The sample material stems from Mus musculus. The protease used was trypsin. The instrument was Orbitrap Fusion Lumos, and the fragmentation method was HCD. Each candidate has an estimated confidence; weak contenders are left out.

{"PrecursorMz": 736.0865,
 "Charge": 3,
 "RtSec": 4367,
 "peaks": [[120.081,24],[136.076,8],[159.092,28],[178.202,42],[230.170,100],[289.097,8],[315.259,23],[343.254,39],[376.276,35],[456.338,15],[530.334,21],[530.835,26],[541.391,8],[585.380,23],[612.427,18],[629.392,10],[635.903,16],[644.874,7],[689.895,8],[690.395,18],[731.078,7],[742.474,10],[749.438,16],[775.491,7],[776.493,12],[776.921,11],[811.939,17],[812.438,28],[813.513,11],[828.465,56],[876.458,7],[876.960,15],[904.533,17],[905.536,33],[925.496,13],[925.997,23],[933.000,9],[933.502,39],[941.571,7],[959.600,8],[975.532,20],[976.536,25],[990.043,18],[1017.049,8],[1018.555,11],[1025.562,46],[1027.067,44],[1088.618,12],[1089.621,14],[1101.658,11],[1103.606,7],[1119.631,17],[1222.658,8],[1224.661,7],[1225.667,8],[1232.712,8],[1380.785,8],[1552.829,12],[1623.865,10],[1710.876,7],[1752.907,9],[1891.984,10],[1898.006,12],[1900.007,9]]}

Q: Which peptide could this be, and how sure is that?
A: [TMT6plex]-LLEAGDFIC[Carbamidomethyl]QALNRK[TMT6plex]
Match confidence: 0.99
Next best: none

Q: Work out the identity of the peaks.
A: 120.08: imm(F), 230.17: whole tag, 315.26: a1, 343.25: b1, 376.28: y1, 456.34: b2, 585.38: b3, 629.39: y3-NH3, 689.90: y9^2, 742.47: y4-NH3, 813.51: y5-NH3, 828.47: b6, 941.57: y6-NH3, 975.53: b7, 976.54: b7 iso1, 1088.62: b8, 1089.62: b8 iso1